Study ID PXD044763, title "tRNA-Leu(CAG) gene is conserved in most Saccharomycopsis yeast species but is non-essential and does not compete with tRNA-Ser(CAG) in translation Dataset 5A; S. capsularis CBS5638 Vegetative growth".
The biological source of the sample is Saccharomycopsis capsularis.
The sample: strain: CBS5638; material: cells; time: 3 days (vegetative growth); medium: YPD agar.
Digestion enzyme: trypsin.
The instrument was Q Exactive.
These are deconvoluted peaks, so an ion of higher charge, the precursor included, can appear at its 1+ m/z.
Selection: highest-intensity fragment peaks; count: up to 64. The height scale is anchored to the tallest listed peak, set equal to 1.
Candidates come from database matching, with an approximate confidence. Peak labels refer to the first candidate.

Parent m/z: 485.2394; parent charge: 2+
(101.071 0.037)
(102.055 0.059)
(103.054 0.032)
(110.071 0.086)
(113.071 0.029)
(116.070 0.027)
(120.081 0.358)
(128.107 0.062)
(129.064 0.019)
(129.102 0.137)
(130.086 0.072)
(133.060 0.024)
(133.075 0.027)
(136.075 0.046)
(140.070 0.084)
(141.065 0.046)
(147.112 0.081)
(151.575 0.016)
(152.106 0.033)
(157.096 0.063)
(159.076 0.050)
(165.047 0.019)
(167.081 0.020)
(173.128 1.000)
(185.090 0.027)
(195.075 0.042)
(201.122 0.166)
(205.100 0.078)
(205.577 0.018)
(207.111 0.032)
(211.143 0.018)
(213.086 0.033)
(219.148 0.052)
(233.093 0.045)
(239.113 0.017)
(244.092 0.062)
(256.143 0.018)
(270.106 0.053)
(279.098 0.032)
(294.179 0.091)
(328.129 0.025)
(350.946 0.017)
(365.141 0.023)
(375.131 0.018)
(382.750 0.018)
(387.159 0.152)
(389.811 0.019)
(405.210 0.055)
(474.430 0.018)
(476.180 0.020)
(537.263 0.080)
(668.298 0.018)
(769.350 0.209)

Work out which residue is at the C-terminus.
K (lysine).

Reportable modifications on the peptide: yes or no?
Nope.

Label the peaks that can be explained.
147.112 [y1+ +K] | 294.179 [y2+ +F] | 537.263 [y4+ +DQ] | 668.298 [y5+ +M] | 769.350 [y6+ +T] | 201.122 [b2+ +SI] | 129.102 [y1-H2O+] | 130.086 [y1-NH3+] | 405.210 [y3-NH3+] | 173.128 [a2+] | 205.100 [TM-CO internal] | 233.093 [TM internal] | 244.092 [DQ internal] | 375.131 [MDQ internal] | 476.180 [TMDQ internal] | 101.071 [immonium Q] | 120.081 [immonium F]

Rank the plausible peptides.
SITMDQFK
Estimated probability: 0.95
Other contenders: none

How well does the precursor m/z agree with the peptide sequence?
Since the calculated m/z is 485.2391, the error works out to +0.5 ppm.

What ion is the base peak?
Ion a2+ is the peak at m/z 173.128: the first 2 residues (SI), charge 1+, minus CO.

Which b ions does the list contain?
b2.